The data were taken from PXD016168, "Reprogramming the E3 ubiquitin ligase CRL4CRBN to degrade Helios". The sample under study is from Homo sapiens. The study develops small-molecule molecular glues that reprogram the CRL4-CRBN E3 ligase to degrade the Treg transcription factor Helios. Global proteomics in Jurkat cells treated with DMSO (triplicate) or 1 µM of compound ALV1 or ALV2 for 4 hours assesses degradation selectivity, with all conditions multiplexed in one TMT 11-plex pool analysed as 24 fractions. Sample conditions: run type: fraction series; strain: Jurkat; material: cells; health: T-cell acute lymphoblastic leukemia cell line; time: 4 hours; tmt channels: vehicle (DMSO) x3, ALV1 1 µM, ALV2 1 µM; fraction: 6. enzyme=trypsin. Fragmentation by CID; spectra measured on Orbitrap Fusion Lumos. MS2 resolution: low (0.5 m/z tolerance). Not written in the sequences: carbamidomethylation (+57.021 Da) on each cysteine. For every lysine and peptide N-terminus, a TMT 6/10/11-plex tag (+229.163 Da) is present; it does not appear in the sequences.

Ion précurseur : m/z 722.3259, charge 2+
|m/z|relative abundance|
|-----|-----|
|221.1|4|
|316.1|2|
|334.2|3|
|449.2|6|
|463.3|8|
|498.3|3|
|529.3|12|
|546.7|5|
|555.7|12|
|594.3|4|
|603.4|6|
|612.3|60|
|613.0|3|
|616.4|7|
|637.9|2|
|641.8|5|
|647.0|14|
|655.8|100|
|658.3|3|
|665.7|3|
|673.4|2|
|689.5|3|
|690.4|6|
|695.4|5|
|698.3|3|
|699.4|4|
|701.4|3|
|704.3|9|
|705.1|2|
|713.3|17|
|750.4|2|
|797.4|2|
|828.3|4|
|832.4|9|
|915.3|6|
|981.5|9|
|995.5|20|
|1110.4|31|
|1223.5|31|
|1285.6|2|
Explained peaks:
612.3,y5
1110.4,b8
1223.5,b9
995.5,b7
713.3,precursor-18^2
529.3,b3
832.4,b6
616.4,b4
915.3,y8
449.2,y4
221.1,y2
699.4,b5-18
594.3,y5-18
828.3,y7
689.5,a5
334.2,y3
Possible sequences:
1) NNASTDYDLSD (99%)
Monoisotopic mass: 1442.6364 Da; Mass error: +0.6 ppm; Share of listed intensity explained: 51%; Protein: Large ribosomal subunit protein uL3 (RPL3, P39023); Taxon: Homo sapiens; Termini: one end was not made by the enzyme